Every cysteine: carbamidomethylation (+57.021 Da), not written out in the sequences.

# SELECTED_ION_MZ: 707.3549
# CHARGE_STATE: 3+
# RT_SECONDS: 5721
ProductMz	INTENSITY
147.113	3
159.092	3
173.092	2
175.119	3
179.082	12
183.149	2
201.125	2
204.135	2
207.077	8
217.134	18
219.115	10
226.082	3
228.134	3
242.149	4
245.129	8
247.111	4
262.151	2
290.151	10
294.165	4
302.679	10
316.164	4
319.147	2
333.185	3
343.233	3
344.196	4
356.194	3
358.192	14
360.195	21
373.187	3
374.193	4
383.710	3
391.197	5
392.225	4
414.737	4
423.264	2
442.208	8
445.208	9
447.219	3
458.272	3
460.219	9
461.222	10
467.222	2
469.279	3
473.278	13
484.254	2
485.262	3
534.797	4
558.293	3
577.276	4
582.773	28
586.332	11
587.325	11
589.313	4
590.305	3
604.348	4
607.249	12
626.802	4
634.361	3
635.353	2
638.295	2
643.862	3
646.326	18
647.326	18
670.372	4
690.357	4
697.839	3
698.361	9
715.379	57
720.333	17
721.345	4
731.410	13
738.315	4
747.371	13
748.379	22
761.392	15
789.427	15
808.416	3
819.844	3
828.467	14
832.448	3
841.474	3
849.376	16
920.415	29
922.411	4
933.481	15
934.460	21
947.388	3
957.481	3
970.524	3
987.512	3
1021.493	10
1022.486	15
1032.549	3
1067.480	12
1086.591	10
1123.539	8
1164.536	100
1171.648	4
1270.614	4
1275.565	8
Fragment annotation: y1 147.113 | y2-NH3 201.125 | PF-CO internal 217.134 | a2 219.115 | IN internal 228.134 | QL internal 242.149 | PF internal 245.129 | b2 247.111 | PFA internal 316.164 | INQ internal 356.194 | b3 360.195 | QPF internal 373.187 | PFAE internal 445.208 | y4 447.219 | IINQ internal 469.279 | b4 473.278 | NQLQ internal 484.254 | PFAEI internal 558.293 | y10++ 582.773 | b5 587.325 | y5 607.249 | b6 715.379 | y6 720.333 | b7 828.467 | y7 849.376 | y8 920.415 | y9 1067.480 | y10 1164.536 | y11-NH3 1275.565
Top hit: M(+15.99)VIINQLQPFAEICNDAK
Estimated confidence: 0.99
Chemical formula: C92H150N24O29S2
Monoisotopic mass: 2119.0442 Da
Precursor mass error: -0.6 ppm
Share of listed intensity explained: 48%
Cleavages seen: 14 of 17
Neutral mass: 2119.043 Da

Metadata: Taxon: Homo sapiens. Recorded for this sample: strain: U2OS; treatment: untreated; time: 0 h; extract: His10-SUMO-2 conjugate purification (denaturing). The digest was prepared with trypsin. Precursors were fragmented using HCD.